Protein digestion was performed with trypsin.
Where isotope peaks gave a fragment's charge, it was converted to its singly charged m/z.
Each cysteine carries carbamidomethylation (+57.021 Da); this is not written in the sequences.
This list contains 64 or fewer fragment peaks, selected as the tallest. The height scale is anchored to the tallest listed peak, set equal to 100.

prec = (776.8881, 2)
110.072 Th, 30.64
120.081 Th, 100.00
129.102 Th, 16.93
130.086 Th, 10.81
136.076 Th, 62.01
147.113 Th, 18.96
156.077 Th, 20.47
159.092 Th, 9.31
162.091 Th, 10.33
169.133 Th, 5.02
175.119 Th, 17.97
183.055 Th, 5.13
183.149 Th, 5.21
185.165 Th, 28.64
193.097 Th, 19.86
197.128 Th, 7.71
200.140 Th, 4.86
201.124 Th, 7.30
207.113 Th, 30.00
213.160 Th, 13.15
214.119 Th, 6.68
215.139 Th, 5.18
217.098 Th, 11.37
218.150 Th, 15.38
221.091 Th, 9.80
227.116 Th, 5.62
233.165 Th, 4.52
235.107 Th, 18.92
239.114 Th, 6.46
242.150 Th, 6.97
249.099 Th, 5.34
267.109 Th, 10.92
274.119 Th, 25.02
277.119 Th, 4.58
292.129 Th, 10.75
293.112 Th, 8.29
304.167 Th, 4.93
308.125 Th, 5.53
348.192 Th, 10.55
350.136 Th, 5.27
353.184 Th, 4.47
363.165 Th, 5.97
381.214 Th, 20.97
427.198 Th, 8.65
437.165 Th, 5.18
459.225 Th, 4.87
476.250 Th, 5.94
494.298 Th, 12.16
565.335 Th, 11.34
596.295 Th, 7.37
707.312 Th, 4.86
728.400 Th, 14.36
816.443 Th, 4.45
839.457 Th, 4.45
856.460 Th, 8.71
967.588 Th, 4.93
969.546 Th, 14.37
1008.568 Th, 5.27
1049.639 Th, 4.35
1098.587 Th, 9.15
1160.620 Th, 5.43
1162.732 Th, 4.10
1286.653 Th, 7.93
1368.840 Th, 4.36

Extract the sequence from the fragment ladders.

The neutral mass calculated from the precursor m/z 776.8881 and charge 2+ is 1551.762 Da.

y series | from C-terminus | start H2O + H+ (19.018):
y1 147.113: +128.095 = K
y2 218.150: +71.037 = A
y3 381.214: +163.064 = Y
y4 494.298: +113.084 = L/I
y5 565.335: +71.037 = A
y6 728.400: +163.065 = Y
y7 856.460: +128.060 = Q
y8 969.546: +113.086 = L/I
y9 1098.587: +129.041 = E
From the final y ion to the full peptide (MH+): 454.18 = a gap, left open

The b ladder begins at 1.007 (a proton) and is read from the N-terminus:
b2 235.107: +234.100 = perhaps A + Y, or F + S, or H + P (order unknown)
b3 292.129: +57.022 = G

The complement of y 1098.587 lies 163.06 from b 292.129: Y

Reading, N- to C-terminus: [234.100]GYELQYALYAK (unresolved stretches are given as masses). L is written for L/I.

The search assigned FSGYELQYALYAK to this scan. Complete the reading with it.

234.100 Da is FS, whose residues add up to 234.100.
Whole peptide: calculated 1551.761 Da, measured 1551.762.

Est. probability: 99%
Ions assigned: immonium F (120.081) | y1-H2O (129.102) | y1-NH3 (130.086) | immonium Y (136.076) | y1 (147.113) | internal GY-CO (193.097) | y2-H2O (200.140) | y2-NH3 (201.124) | a2 (207.113) | b2-H2O (217.098) | y2 (218.150) | internal GY (221.091) | b2 (235.107) | internal LQ (242.150) | b3-H2O (274.119) | b3 (292.129) | internal YE (293.112) | internal SGY (308.125) | internal YAL (348.192) | internal GYE (350.136) | internal QYA (363.165) | y3 (381.214) | internal SGYE (437.165) | internal LQYA (476.250) | y4 (494.298) | y5 (565.335) | y6 (728.400) | y7 (856.460) | y8 (969.546) | y9 (1098.587)